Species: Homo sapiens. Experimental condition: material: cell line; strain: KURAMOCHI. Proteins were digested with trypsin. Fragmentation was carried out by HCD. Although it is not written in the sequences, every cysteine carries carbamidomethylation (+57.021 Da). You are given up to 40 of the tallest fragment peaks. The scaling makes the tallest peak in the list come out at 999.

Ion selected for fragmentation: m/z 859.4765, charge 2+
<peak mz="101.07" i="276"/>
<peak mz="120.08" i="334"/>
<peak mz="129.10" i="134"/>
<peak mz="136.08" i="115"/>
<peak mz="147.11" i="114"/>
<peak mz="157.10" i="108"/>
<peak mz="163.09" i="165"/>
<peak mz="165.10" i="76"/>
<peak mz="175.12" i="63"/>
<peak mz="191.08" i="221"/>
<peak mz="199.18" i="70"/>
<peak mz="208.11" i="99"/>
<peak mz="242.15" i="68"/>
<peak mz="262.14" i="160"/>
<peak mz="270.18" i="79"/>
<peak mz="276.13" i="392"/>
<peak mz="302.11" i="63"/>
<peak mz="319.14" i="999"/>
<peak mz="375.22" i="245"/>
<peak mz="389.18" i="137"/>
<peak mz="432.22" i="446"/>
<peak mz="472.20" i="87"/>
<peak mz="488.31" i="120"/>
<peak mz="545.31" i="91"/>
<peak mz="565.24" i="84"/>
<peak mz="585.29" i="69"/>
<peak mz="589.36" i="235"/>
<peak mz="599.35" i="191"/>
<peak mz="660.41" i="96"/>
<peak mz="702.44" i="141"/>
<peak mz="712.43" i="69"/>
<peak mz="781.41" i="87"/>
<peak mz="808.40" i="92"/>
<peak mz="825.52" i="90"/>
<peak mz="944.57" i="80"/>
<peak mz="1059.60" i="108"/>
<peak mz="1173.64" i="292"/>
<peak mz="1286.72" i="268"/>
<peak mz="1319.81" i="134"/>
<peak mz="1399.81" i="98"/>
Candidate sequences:
* (carb)-FQILNDEIITILDK - confident
Modified residues: carbamylation on the N-terminus; Formula: C78H128N18O25; Calculated mass: 1716.9298 Da; Protein: Cytoplasmic FMR1-interacting protein 1 (CYFIP1, Q7L576); Position in protein: 1211-1224; Organism: Homo sapiens; Order not shown by the fragments: E7-I8
Peaks accounted for: 101.07: imm(Q), 120.08: imm(F), 129.10: y1-H2O, 147.11: y1, 163.09: a1, 191.08: b1, 242.15: internal QI, 262.14: y2, 302.11: b2-NH3, 319.14: b2, 375.22: y3, 432.22: b3, 472.20: internal LNDE, 488.31: y4, 545.31: b4, 589.36: y5, 702.44: y6, 944.57: y8, 1059.60: y9, 1173.64: y10, 1286.72: y11, 1399.81: y12